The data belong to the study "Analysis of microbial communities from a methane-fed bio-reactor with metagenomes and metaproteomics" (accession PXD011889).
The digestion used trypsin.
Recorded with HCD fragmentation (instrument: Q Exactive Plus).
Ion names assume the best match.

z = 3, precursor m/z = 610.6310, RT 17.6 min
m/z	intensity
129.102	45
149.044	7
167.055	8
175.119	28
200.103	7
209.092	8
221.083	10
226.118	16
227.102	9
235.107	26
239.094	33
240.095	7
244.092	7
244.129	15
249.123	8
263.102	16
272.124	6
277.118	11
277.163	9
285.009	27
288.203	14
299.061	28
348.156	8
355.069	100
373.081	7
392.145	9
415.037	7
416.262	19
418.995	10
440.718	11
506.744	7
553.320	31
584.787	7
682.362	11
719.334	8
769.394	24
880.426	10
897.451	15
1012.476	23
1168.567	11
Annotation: {"y1": 175.119, "internal AAG": 200.103, "b2-H2O": 226.118, "b2-NH3": 227.102, "internal DF-CO": 235.107, "internal DQ": 244.092, "b2": 244.129, "internal FE-CO": 249.123, "internal DF": 263.102, "internal EAA": 272.124, "internal FE": 277.118, "y4++": 277.163, "y2": 288.203, "internal FEA": 348.156, "internal DFE": 392.145, "y3": 416.262, "y7-NH3++": 440.718, "y8++": 506.744, "y4": 553.320, "y10++": 584.787, "y5": 682.362, "b7": 719.334, "y6": 769.394, "y7-NH3": 880.426, "y7": 897.451, "y8": 1012.476, "y10": 1168.567}
Matches:
* KDFEAAGVDQSEHQIR, 99%
Modifications: none; Intensity explained: 55%; Bonds covered: 11 of 15; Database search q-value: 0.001; From protein: DUF1476 domain-containing protein (LMG27198_33280, A0A9W6GWQ6); Residues the ladder does not order: K1-D2, F3-A6